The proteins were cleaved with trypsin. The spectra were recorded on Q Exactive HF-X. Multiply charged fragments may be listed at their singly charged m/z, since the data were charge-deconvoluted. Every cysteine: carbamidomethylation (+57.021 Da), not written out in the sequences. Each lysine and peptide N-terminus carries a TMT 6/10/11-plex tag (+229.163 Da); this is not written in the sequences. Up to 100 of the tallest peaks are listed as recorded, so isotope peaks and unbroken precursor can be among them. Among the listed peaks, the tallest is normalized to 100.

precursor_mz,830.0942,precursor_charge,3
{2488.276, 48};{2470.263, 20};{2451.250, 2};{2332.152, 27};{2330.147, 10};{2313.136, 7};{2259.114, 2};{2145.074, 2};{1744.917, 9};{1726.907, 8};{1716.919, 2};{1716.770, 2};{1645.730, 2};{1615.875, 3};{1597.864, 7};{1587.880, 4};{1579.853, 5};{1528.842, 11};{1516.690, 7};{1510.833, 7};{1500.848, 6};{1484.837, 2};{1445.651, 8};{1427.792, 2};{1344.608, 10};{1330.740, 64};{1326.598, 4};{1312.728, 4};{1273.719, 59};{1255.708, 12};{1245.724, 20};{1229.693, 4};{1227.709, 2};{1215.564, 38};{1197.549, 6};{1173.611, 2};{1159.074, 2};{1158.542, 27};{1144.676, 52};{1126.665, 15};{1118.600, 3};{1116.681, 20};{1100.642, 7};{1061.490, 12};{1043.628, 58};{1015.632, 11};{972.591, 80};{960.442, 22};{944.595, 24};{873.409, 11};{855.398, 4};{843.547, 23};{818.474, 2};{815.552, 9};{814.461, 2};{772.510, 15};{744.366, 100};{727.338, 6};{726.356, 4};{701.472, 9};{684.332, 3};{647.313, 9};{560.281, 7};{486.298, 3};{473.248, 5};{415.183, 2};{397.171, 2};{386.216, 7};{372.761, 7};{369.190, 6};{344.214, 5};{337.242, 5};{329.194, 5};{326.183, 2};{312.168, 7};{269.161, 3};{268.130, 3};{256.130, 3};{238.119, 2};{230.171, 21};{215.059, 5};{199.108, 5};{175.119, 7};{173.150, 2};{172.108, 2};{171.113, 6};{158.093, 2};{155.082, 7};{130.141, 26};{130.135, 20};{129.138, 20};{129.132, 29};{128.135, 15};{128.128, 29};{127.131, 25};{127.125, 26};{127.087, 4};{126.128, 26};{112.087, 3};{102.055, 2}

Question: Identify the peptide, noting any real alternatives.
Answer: NKAAEATEGPTSEPSSSGPGR
Reliability: 0.99

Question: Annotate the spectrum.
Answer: E immonium = 102.06, R-NH3 immonium = 112.09, reporter ion = 126.13, internal GP-CO = 127.09, reporter ion = 127.13, reporter ion = 127.13, reporter ion = 128.13, reporter ion = 128.14, reporter ion = 129.13, reporter ion = 129.14, reporter ion = 130.14, reporter ion = 130.14, internal GP = 155.08, y1-NH3 = 158.09, internal PT-CO = 171.11, y1 = 175.12, internal PT = 199.11, intact tag = 230.17, internal GPT-H2O = 238.12, internal GPT = 256.13, y3-NH3 = 312.17, y3 = 329.19, b1 = 344.21, y4-NH3 = 369.19, y4 = 386.22, internal PTSE = 415.18, y5 = 473.25, y6 = 560.28, y7 = 647.31, b2 = 701.47, y8-H2O = 726.36, y8-NH3 = 727.34, y8 = 744.37, b3 = 772.51, a4 = 815.55, b4 = 843.55, y9-H2O = 855.40, y9 = 873.41, a5 = 944.60, y10 = 960.44, b5 = 972.59, a6 = 1015.63, b6 = 1043.63, y11 = 1061.49, a7 = 1116.68, b7-H2O = 1126.67, b7 = 1144.68, y12 = 1158.54, y13-H2O = 1197.55, y13 = 1215.56, a8 = 1245.72, b8-H2O = 1255.71, b8 = 1273.72, b9-H2O = 1312.73, y14-H2O = 1326.60, b9 = 1330.74, y14 = 1344.61, b10 = 1427.79, y15 = 1445.65, a11 = 1500.85, b11-H2O = 1510.83, y16 = 1516.69, b11 = 1528.84, a12 = 1587.88, b12-H2O = 1597.86, b12 = 1615.88, y17 = 1645.73, y18 = 1716.77, a13 = 1716.92, b13-H2O = 1726.91, b13 = 1744.92, y20 = 2145.07, precursor = 2488.28

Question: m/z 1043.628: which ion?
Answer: m/z 1043.628 is identified as b6, representing the first 6 residues (NKAAEA), charge 1+.

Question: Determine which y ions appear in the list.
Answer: y1, y3, y4, y5, y6, y7, y8, y9, y10, y11, y12, y13, y14, y15, y16, y17, y18 and y20.

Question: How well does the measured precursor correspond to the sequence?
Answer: The expected m/z is 830.0942, making the error 0.0 ppm.

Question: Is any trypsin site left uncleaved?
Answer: Cleavage did not occur after K2; the total is 1.